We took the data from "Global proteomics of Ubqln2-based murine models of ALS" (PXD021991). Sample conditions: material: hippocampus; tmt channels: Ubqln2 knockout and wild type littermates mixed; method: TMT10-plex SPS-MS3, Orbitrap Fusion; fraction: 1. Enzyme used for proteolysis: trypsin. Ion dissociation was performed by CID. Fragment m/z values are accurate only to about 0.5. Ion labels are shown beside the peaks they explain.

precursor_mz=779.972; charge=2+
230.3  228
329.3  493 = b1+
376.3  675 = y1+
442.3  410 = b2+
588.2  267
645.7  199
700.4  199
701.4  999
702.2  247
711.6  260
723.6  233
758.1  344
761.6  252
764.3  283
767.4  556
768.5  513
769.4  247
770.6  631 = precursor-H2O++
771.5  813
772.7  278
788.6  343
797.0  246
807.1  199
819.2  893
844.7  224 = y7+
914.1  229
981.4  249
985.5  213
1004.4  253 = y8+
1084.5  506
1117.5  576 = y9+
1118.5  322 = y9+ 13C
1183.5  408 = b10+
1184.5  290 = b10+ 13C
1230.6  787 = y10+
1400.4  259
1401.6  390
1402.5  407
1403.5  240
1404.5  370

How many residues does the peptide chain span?
Number of residues: 11.

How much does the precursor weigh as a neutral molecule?
The neutral mass is 1557.929 Da, from (m/z − 1.00728) × 2.

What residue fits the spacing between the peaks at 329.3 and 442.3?
The match is leucine or isoleucine (L/I): gap 113.0, residue mass 113.1.

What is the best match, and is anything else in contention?
1. [TMT6plex]-VLLC[Carbamidomethyl]GPLGSGK[TMT6plex]	99%

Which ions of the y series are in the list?
y1, y7, y8, y9 and y10.